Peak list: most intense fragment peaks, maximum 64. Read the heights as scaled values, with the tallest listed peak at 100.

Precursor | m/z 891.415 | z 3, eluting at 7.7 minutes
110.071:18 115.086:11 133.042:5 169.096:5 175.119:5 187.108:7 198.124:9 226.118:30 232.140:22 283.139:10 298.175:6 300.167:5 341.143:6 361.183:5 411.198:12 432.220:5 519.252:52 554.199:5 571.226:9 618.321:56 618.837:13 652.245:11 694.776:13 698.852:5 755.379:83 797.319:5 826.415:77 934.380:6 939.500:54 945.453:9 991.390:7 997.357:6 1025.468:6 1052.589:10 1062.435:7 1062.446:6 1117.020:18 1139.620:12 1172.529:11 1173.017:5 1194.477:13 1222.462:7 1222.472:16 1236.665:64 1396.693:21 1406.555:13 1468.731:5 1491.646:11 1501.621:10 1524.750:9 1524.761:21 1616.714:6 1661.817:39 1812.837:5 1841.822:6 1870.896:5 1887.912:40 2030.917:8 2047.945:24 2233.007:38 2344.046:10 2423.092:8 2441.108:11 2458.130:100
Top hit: VDPQGQC[Carbamidomethyl]PEHGAC[Carbamidomethyl]PSLLAHVSAEGR
Chance of being right: 0.99
PTMs: carbamidomethylation on C7 and carbamidomethylation on C13 | Calculated mass: 2671.2231 Da | Backbone bonds with an ion: 19 of 24 | Neutral mass: 2671.223 Da | Residues the ladder does not order: V1-D2, P3-Q4, G5-Q6, P8-E9, G11-A12
Explained peaks:
110.071 18 H immonium
115.086 11 ?
133.042 5 C(cam) immonium
169.096 5 ?
175.119 5 y1
187.108 7 a2
198.124 9 int(PQ-CO)
226.118 30 int(PQ)
232.140 22 y2
283.139 10 int(PQG)
298.175 6 int(PSL)
300.167 5 ?
341.143 6 int(DPQ)
361.183 5 y3
411.198 12 int(PQGQ)
432.220 5 y4
519.252 52 y5
554.199 5 ?
571.226 9 int(PQGQC[Carbamidomethyl])
618.321 56 y6
618.837 13 y12^2
652.245 11 ?
694.776 13 ?
698.852 5 y13^2
755.379 83 y7
797.319 5 ?
826.415 77 y8
934.380 6 ?
939.500 54 y9
945.453 9 ?
991.390 7 ?
997.357 6 ?
1025.468 6 ?
1052.589 10 y10
1062.435 7 ?
1062.446 6 ?
1117.020 18 y21^2
1139.620 12 y11
1172.529 11 y22-NH3^2
1173.017 5 ?
1194.477 13 ?
1222.462 7 ?
1222.472 16 ?
1236.665 64 y12
1396.693 21 y13
1406.555 13 ?
1468.731 5 ?
1491.646 11 ?
1501.621 10 ?
1524.750 9 ?
1524.761 21 y15
1616.714 6 ?
1661.817 39 y16
1812.837 5 ?
1841.822 6 ?
1870.896 5 y18-NH3
1887.912 40 y18
2030.917 8 y19-NH3
2047.945 24 y19
2233.007 38 y21
2344.046 10 y22-NH3
2423.092 8 b23-H2O
2441.108 11 b23
2458.130 100 y23

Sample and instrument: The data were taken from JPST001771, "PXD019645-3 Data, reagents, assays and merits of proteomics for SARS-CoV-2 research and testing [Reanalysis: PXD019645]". Experimental condition: material: cells. enzyme=trypsin. The measurements were made on Orbitrap Fusion Lumos.